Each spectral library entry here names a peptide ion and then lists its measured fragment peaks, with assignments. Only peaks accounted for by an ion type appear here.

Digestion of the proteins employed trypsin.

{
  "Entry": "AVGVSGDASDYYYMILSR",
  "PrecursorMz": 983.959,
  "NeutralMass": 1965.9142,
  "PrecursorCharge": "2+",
  "data": [[299.208,6,"a4"],[327.199,9,"b4"],[375.234,18,"y3"],[414.237,5,"b5"],[488.310,4,"y4"],[603.286,6,"y9-H2O++"],[619.359,30,"y5"],[639.303,6,"b8-H2O"],[657.321,10,"b8"],[744.362,4,"b9"],[782.411,5,"y6"],[820.879,13,"y14++"],[870.394,20,"y15++"],[1108.532,5,"y8"],[1223.562,7,"y9"],[1310.603,7,"y10"],[1796.802,35,"y16"],[1966.912,100,"precursor"]]
}
Match confidence: 0.99

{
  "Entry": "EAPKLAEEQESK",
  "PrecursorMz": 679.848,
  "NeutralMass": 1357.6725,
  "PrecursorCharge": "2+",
  "data": [[339.239,8,"PKL internal"],[363.191,6,"y3"],[458.191,5,"AEEQ internal"],[474.225,4,"y4-NH3"],[491.248,6,"y4"],[539.322,7,"b5"],[579.806,68,"y10++"],[592.350,14,"b6-H2O"],[593.331,5,"b6-NH3"],[615.331,5,"y11++"],[668.363,4,"PKLAEE internal"],[820.365,28,"y7"],[933.451,26,"y8"],[1061.548,13,"y9"],[1108.525,5,"b10-NH3"],[1158.610,4,"y10"],[1212.563,4,"b11"],[1358.688,100,"precursor"]]
}
Match confidence: 0.99

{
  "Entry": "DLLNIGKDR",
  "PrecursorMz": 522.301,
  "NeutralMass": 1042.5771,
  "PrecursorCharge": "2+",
  "data": [[229.123,6,"b2"],[273.126,13,"y2-NH3"],[290.153,5,"y2"],[369.217,10,"b7-NH3++"],[408.242,6,"y7++"],[456.251,8,"b4"],[458.245,9,"y4-NH3"],[475.271,100,"y4"],[569.331,4,"b5"],[571.320,7,"y5-NH3"],[588.352,55,"y5"],[685.370,50,"y6-NH3"],[702.392,94,"y6"],[798.458,10,"y7-NH3"],[815.475,74,"y7"]]
}
Match confidence: 0.98

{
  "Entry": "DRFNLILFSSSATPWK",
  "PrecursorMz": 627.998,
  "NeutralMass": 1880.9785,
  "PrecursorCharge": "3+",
  "data": [[419.201,5,"b3"],[430.245,45,"y3"],[531.288,20,"y4"],[533.244,34,"b4"],[584.318,21,"y5-H2O"],[602.333,28,"y5"],[646.332,93,"b5"],[671.356,24,"y6-H2O"],[742.387,8,"b6-NH3"],[758.374,16,"y7-H2O"],[759.416,100,"b6"],[776.399,49,"y7"],[844.502,15,"a7"],[863.413,26,"y8"],[872.484,78,"b7"],[875.487,18,"y15-NH3++"],[1010.482,58,"y9"],[1089.573,17,"b9-NH3"],[1106.605,17,"b9"],[1123.565,20,"y10"]]
}
Match confidence: 0.99